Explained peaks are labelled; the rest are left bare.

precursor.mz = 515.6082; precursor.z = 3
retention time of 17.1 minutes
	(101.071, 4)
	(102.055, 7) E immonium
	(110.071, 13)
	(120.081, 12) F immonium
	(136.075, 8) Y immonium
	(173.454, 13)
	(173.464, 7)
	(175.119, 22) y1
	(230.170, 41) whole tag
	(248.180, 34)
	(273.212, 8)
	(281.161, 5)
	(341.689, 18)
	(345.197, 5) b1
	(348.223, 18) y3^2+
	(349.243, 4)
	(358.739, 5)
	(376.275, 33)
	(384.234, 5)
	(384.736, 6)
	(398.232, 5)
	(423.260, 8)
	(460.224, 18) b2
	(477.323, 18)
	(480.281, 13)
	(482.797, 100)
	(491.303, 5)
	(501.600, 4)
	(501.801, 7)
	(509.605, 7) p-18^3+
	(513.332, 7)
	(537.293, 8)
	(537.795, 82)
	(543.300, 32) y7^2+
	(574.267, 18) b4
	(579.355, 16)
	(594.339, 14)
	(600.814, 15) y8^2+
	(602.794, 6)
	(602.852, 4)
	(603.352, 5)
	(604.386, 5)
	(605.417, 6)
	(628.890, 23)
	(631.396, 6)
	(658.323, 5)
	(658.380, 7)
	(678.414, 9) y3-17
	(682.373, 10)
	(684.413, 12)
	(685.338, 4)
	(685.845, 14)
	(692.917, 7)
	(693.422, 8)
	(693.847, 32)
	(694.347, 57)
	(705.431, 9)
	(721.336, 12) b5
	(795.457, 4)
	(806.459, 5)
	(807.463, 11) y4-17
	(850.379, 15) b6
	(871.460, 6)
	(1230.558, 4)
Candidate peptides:
  [TMT6plex]-DDGGFEYK[TMT6plex]R | confident, 99%
Calculated mass: 1543.8037 Da
Matched intensity: 27%
Protein's organism: Homo sapiens
Precursor neutral mass: 1543.803 Da
Order not shown by the fragments: Y7-K8

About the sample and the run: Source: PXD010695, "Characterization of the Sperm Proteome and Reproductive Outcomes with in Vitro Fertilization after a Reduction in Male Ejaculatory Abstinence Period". The origin of the sample is Homo sapiens. The sample: material: sperm from semen; clinical group: normal. enzyme=trypsin. How were the spectra acquired? On Orbitrap Fusion, using HCD.